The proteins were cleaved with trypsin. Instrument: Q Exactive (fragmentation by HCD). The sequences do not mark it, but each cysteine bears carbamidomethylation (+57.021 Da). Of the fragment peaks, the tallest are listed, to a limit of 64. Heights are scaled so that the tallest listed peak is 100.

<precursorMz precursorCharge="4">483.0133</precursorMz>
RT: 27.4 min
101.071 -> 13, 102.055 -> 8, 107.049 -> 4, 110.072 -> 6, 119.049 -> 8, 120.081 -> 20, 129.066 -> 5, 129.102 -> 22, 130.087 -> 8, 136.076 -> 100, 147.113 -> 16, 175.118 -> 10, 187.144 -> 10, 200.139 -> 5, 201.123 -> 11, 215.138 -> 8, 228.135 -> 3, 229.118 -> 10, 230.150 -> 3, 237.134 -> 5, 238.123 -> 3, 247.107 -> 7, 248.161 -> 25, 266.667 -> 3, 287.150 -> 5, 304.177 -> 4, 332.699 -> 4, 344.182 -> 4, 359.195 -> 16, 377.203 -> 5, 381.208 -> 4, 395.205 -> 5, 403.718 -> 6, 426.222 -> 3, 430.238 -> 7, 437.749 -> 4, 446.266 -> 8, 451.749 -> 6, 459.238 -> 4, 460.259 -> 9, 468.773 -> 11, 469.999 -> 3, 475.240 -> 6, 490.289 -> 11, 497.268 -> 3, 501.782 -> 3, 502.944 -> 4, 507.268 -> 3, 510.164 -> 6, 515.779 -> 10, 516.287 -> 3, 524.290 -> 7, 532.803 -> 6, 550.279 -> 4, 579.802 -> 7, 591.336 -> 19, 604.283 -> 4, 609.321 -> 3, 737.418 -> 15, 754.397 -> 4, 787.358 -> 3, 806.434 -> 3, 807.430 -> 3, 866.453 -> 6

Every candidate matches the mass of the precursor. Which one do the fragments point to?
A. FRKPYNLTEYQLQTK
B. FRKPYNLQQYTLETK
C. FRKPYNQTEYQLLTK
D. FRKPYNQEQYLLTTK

Which one? B, FRKPYNLQQYTLETK. In terms of matched b and y ions, the counts are 6 for A, 11 for B, 5 for C and 5 for D.

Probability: 0.99
Fragment ions:
- imm. Q, 101.071
- imm. E, 102.055
- imm. F, 120.081
- y1-H2O, 129.102
- y1-NH3, 130.087
- imm. Y, 136.076
- y1, 147.113
- int. TL-CO, 187.144
- int. NL-CO, 200.139
- int. TL, 215.138
- int. NL, 228.135
- y2-H2O, 230.150
- y4-NH3++, 237.134
- y2, 248.161
- b2-NH3, 287.150
- b2, 304.177
- int. TLE, 344.182
- y3-H2O, 359.195
- y3, 377.203
- b6-NH3++, 395.205
- b6++, 403.718
- b7-NH3++, 451.749
- b7++, 460.259
- y4, 490.289
- b8-NH3++, 515.779
- b8++, 524.290
- b9-NH3++, 579.802
- y5, 591.336
- y6, 754.397
- b6, 806.434